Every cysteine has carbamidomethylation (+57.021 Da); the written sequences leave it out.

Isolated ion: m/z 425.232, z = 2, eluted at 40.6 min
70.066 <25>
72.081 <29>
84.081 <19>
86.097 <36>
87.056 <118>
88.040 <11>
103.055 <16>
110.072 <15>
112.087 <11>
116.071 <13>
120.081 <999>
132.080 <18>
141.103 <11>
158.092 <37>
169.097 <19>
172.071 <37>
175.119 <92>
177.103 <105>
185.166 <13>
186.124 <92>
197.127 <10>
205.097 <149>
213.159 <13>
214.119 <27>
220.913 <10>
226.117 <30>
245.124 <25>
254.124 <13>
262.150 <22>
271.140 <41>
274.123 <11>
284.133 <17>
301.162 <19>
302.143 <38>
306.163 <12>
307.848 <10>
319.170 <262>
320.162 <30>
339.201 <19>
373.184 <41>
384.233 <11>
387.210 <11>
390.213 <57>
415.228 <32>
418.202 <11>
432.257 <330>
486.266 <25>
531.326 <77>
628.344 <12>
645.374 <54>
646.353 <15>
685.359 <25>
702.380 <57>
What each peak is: {"V immonium": 72.081, "L/I immonium": 86.097, "N immonium": 87.056, "R-NH3 immonium": 112.087, "F immonium": 120.081, "y_1-NH3": 158.092, "internal GN": 172.071, "y_1": 175.119, "a_2": 177.103, "internal VL-CO": 185.166, "internal NV-CO": 186.124, "b_2": 205.097, "internal VL": 213.159, "internal NV": 214.119, "y_2-NH3": 245.124, "y_2": 262.150, "internal GNV": 271.140, "y_3-H2O": 301.162, "y_3-NH3": 302.143, "y_3": 319.170, "a_4": 390.213, "y_4-NH3": 415.228, "b_4": 418.202, "y_4": 432.257, "y_5": 531.326, "y_6-NH3": 628.344, "y_6": 645.374, "y_7-NH3": 685.359, "y_7": 702.380}
Putative peptide: FGNVLGSR - confident, 99%
Modified residues: none; Share of listed intensity explained: 87%; Backbone bonds with an ion: 7 of 7; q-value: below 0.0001; Protein match: Capsular polysaccharide biosynthesis protein (SP_0103, A0A0H2UMZ0); Precursor neutral mass: 848.449 Da; Order taken from the database: none

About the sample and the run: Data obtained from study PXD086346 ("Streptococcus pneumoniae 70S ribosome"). The sample was sourced from Streptococcus pneumoniae TIGR4. Sample details: strain: TIGR4; material: purified 70S ribosome; genotype: wild type; extract: in-gel trypsin digest, three gel slices. Enzyme used for proteolysis: trypsin. These spectra were measured on Q Exactive HF.